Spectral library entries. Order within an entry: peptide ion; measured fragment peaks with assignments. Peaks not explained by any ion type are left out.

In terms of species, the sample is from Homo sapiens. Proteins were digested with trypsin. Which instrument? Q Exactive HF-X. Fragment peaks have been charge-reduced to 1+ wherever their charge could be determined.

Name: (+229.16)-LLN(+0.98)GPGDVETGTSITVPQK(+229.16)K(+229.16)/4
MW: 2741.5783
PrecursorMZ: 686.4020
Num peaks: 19
102.055 7 imm. E
230.170 23 tag ion
270.108 18 internal N(+0.98)GP
343.254 10 b1
376.276 9 y1
456.339 13 b2
571.366 27 b3
628.388 27 b4
897.489 41 b7
958.645 100 y4
996.557 9 b8
1057.713 16 y5
1125.601 5 b9
1158.762 30 y6
1271.846 11 y7
1358.881 10 y8
1459.927 5 y9
1516.946 8 y10
1617.996 5 y11
ID confidence: 0.99

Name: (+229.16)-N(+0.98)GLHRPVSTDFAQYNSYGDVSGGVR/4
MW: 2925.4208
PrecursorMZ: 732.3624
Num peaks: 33
101.071 6 imm. Q
110.071 7 imm. H
120.081 14 imm. F
136.076 47 imm. Y
175.119 17 y1
202.082 4 internal NS
230.170 20 tag ion
278.114 4 internal YN
345.197 23 b1
388.231 4 y4
475.262 15 y5
574.332 22 y6
689.358 7 y7
746.379 33 y8
791.438 3 b5-NH3
808.466 4 b5
908.964 3 b14++
909.443 13 y9
996.475 12 y10
1093.492 4 y11-NH3
1110.515 9 y11
1256.558 3 y12-NH3
1273.581 4 y12
1290.670 3 b10-NH3
1307.692 100 b10
1426.769 5 a11
1454.761 45 b11
1497.802 12 a12
1525.798 42 b12
1625.860 16 a13
1653.856 49 b13
1930.959 5 b15
1999.982 4 b16-H2O
ID confidence: 0.98

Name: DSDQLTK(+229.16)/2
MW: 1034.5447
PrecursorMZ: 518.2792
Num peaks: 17
101.071 11 imm. Q
175.071 17 a2
185.056 21 b2-H2O
203.066 21 b2
230.170 52 tag ion
244.093 21 internal DQ
300.083 23 b3-H2O
318.093 9 b3
350.731 4 y4-H2O++
376.275 60 y1
446.152 4 b4
459.313 5 y2-H2O
477.323 100 y2
572.397 11 y3-H2O
590.408 37 y3
701.440 9 y4-NH3
718.467 3 y4
ID confidence: 0.99